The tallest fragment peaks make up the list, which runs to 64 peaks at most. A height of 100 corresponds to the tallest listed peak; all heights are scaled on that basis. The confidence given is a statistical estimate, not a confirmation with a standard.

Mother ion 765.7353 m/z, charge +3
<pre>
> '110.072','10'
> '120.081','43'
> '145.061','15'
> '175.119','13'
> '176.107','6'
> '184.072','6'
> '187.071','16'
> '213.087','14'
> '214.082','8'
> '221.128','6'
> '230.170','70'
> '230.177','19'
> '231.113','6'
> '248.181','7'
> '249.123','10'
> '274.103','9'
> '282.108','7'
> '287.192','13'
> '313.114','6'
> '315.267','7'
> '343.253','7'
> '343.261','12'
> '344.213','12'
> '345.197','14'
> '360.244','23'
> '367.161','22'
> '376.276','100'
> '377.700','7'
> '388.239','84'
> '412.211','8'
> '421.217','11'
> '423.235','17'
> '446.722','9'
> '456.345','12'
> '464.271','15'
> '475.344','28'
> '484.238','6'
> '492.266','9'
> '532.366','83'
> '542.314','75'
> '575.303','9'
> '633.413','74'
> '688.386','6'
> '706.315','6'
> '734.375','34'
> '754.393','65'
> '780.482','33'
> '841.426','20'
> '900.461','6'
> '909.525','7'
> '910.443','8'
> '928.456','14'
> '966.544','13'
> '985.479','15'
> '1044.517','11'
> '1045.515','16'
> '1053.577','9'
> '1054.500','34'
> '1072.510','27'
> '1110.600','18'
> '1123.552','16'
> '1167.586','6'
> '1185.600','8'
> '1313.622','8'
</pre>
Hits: {"[TMT6plex]-GTPGPDSSGSLGSGEFTGVK[TMT6plex]": "confident, 99%"}
PTMs: a TMT 6/10/11-plex tag on the N-terminus and a TMT 6/10/11-plex tag on K20
Share of listed intensity explained: 75%
Bonds covered: 17 of 19
Protein: Epidermal growth factor receptor substrate 15-like 1 (EPS15L1, Q9UBC2)
Residues: 365-384
Species: Homo sapiens
Identified fragments:
  376.276 y1 +K[TMT6plex]
  475.344 y2 +V
  532.366 y3 +G
  633.413 y4 +T
  780.482 y5 +F
  909.525 y6 +E
  966.544 y7 +G
  1053.577 y8 +S
  1110.600 y9 +G
  287.192 b1 +[TMT6plex]-G
  388.239 b2 +T
  542.314 b4 +PG
  754.393 b6 +PD
  841.426 b7 +S
  928.456 b8 +S
  985.479 b9 +G
  1072.510 b10 +S
  1185.600 b11 +L
  910.443 b8-H2O
  1054.500 b10-H2O
  1167.586 b11-H2O
  360.244 a2
  900.461 a8
  1044.517 a10
  145.061 internal-SG
  187.071 internal-GE
  213.087 internal-PD
  221.128 internal-FT-CO
  231.113 internal-FT-H2O
  249.123 internal-FT
  274.103 internal-SGE
  367.161 internal-PGPD
  120.081 immonium F
  230.170 tag ion

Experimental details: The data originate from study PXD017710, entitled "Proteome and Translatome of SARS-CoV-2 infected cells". The sample under study is from Homo sapiens. Recorded for this sample: run type: fraction series; material: cells; fraction: 4. Digestion protease: trypsin. The measurements used Q Exactive HF as the mass spectrometer and HCD for fragmentation.